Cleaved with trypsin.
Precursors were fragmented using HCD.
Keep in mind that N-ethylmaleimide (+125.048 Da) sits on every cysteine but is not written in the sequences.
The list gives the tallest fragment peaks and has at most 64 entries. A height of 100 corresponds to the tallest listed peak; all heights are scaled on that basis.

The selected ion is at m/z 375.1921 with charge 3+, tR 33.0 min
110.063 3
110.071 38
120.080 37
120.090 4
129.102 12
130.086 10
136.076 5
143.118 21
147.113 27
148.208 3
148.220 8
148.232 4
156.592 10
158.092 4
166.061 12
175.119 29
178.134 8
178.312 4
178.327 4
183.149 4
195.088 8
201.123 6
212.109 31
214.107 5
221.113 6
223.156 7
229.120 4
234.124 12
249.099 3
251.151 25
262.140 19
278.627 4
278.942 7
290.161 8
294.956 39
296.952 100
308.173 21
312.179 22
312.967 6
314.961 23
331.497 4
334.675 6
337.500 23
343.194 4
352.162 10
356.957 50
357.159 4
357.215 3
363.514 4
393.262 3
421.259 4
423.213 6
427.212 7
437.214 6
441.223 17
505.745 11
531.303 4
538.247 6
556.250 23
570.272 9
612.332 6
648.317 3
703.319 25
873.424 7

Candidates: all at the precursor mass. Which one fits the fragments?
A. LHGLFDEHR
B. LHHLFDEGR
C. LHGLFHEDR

Option A. Count of matched b and y ions: 15 for A, 5 for B and 11 for C.

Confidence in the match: near certain, 99%
Annotated peaks: immonium H (110.071), immonium F (120.080), y(3)-H2O++ (212.109), y(1)+ (175.119), b(2)+ (251.151), y(5)+ (703.319), y(8)+++ (337.500), y(4)+ (556.250), y(2)+ (312.179), b(3)+ (308.173), y(3)+ (441.223), y(8)++ (505.745), y(2)++ (156.592), y(5)++ (352.162), b(3)-H2O+ (290.161), internal HG (195.088), a(2)+ (223.156), y(7)+ (873.424), y(7)++ (437.214), y(3)++ (221.113), y(3)-H2O+ (423.213), b(4)+ (421.259), y(4)++ (278.627), y(1)-NH3+ (158.092), a(4)+ (393.262)